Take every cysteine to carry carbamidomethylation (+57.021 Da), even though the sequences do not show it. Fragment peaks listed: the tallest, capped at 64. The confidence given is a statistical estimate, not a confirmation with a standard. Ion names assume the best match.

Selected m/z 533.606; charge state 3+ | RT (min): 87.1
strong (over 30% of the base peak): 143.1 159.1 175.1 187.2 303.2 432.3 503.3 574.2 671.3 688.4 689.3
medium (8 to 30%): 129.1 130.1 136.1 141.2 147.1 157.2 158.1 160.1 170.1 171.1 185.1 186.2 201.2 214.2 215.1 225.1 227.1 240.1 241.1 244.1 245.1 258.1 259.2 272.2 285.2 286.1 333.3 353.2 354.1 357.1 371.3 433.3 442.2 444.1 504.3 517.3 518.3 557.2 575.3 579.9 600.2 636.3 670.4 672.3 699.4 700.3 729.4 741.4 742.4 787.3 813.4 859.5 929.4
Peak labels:
175.1	y1
303.2	y2
432.3	y3
503.3	y4
574.2	y5
688.4	y6
187.2	b2
444.1	b4
670.4	b6
741.4	b7
371.3	b7^2+
157.2	y1-H2O
285.2	y2-H2O
671.3	y6-NH3
159.1	a2
433.3	y3 13C
575.3	y5 13C
672.3	y6-NH3 13C
689.3	y6 13C
Leading candidate: ADEQLLAAVNAAEQR, near certain
Modifications: none
Chemical formula: C66H111N21O25
Calculated monoisotopic mass: 1597.8060 Da
Protein match: Uncharacterized protein (AB1Y20_007492, A0AB34IVK8)
Position in protein: 358-372
Taxon: Prymnesium parvum
Neutral mass: 1597.796 Da

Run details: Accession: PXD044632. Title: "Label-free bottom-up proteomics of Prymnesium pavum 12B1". The sample was obtained from Prymnesium parvum. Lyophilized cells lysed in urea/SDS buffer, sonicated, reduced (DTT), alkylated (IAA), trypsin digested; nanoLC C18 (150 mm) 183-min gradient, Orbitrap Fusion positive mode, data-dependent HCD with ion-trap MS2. Digestion: trypsin. Spectra from Orbitrap Fusion, fragmentation method HCD. MS2 resolution: low (0.5 m/z tolerance).